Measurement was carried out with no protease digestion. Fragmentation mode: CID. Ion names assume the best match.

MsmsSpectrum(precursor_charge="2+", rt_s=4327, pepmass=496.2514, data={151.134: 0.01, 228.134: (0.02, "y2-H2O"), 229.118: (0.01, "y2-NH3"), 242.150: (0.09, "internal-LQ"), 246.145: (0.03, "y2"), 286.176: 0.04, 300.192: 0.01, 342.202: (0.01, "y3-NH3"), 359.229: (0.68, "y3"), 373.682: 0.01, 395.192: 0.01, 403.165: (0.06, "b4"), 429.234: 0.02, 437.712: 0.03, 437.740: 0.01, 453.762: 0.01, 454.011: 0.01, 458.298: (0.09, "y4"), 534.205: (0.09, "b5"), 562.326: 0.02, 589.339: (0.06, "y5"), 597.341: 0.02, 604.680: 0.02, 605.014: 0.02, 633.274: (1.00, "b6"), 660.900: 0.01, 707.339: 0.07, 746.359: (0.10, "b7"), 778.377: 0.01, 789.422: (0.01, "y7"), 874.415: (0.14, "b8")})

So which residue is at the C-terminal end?
Valine, i.e. V.

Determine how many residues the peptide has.
9 residues in total.

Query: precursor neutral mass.
In daltons, 990.488, from (m/z − 1.00728) × 2.

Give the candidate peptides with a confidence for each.
AMAEMVLQV - 0.99

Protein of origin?
Condensin complex subunit 1 (NCAPD2, Q15021), residues 340 to 348.